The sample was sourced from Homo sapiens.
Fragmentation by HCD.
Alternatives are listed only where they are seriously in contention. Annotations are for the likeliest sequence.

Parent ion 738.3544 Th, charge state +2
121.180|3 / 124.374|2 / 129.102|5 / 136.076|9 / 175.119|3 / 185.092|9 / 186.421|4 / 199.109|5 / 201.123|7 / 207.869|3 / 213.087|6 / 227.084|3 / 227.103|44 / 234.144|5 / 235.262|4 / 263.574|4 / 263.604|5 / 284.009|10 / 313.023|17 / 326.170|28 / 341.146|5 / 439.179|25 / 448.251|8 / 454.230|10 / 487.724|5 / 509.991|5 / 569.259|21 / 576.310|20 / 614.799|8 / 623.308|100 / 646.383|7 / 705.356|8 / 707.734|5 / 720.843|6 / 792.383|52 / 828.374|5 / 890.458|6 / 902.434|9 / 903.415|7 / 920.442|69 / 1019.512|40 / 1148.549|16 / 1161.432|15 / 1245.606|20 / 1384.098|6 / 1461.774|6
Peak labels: y1 +R = 175.119 | y4 +SSV = 448.251 | y5 +Q = 576.310 | y6 +E = 705.356 | y7 +S = 792.383 | y8 +Q = 920.442 | y9 +V = 1019.512 | y10 +E = 1148.549 | y11 +P = 1245.606 | y11++ = 623.308 | y8-H2O = 902.434 | y8-NH3 = 903.415 | y11-NH3++ = 614.799 | b2-H2O = 213.087 | b4-H2O = 439.179 | internal-TP = 199.109 | internal-PE = 227.103 | internal-PEV = 326.170 | internal-PEVQ = 454.230
Hits:
* (+42.01)-STPEVQSEQSSVR (very high)
Mass error: +2.9 ppm | Share of listed intensity explained: 72% | Taxon: Homo sapiens